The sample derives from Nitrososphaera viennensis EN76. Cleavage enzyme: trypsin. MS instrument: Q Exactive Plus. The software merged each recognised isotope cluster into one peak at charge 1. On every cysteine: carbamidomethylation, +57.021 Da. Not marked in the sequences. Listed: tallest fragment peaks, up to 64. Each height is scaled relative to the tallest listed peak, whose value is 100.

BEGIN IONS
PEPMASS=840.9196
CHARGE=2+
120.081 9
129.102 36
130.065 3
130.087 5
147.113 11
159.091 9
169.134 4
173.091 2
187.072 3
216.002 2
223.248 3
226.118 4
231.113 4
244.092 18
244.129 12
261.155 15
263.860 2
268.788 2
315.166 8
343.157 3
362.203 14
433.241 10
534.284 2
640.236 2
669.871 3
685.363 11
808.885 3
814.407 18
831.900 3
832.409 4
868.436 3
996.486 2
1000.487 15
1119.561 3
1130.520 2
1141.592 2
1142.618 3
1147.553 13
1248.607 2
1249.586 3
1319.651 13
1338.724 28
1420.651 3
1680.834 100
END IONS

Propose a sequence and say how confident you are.
1. RQSVVDEWFTATNK (0.99)

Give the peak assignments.
120.081 [imm. F] | 129.102 [y1-H2O] | 130.087 [y1-NH3] | 147.113 [y1] | 159.091 [imm. W] | 173.091 [internal TA] | 244.129 [y2-NH3] | 261.155 [y2] | 315.166 [internal QSV] | 362.203 [y3] | 433.241 [y4] | 534.284 [y5] | 685.363 [b6] | 814.407 [b7] | 832.409 [p-NH3++] | 996.486 [y8] | 1000.487 [b8] | 1119.561 [a9] | 1130.520 [b9-NH3] | 1147.553 [b9] | 1248.607 [b10] | 1319.651 [b11] | 1680.834 [p]

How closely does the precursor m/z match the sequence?
Using the theoretical m/z of 840.9206, one obtains an error of -1.2 ppm.

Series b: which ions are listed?
b6, b7, b8, b9, b10 and b11.

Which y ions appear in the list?
y1, y2, y3, y4, y5 and y8.